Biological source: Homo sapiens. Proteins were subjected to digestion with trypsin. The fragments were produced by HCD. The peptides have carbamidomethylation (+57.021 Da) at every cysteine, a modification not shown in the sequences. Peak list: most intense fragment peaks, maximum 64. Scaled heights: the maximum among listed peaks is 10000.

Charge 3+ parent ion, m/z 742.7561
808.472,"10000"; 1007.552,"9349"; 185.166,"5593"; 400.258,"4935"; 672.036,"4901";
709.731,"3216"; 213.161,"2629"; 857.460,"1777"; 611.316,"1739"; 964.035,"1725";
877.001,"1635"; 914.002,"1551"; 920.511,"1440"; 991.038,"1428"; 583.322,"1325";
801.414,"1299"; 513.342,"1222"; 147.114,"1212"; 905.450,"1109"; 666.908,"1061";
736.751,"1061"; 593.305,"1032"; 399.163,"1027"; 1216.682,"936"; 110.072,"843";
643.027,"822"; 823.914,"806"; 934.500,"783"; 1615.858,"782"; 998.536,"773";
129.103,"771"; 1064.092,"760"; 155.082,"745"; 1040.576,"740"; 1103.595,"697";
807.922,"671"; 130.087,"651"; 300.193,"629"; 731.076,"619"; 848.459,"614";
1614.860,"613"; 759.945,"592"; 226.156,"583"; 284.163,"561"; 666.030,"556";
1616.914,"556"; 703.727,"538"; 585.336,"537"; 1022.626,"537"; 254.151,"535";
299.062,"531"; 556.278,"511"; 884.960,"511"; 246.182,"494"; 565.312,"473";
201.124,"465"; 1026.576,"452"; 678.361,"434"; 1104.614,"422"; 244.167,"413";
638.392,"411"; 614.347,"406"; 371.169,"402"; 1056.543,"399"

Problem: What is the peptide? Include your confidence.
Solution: VLSSSHPWGPRPLGLELPGVK (99%)

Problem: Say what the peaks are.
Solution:
m/z 808.472: y15++
m/z 1007.552: y19++
m/z 185.166: a2
m/z 400.258: y4
m/z 672.036: y19+++
m/z 709.731: y20+++
m/z 213.161: b2
m/z 857.460: b16++
m/z 611.316: b6
m/z 964.035: y18++
m/z 877.001: y16++
m/z 914.002: b17++
m/z 920.511: y17++
m/z 991.038: b19++
m/z 583.322: a6
m/z 513.342: y5
m/z 147.114: y1
m/z 666.908: y13++
m/z 736.751: prec-H2O+++
m/z 593.305: b6-H2O
m/z 399.163: int SSSH
m/z 110.072: imm(H)
m/z 643.027: y18+++
m/z 998.536: y19-H2O++
m/z 129.103: y1-H2O
m/z 1064.092: y20++
m/z 155.082: int GP
m/z 1040.576: b20++
m/z 130.087: y1-NH3
m/z 300.193: b3
m/z 848.459: b16-H2O++
m/z 759.945: y14++
m/z 1022.626: y10
m/z 254.151: int PGV
m/z 246.182: y2
m/z 201.124: int LS
m/z 638.392: y12++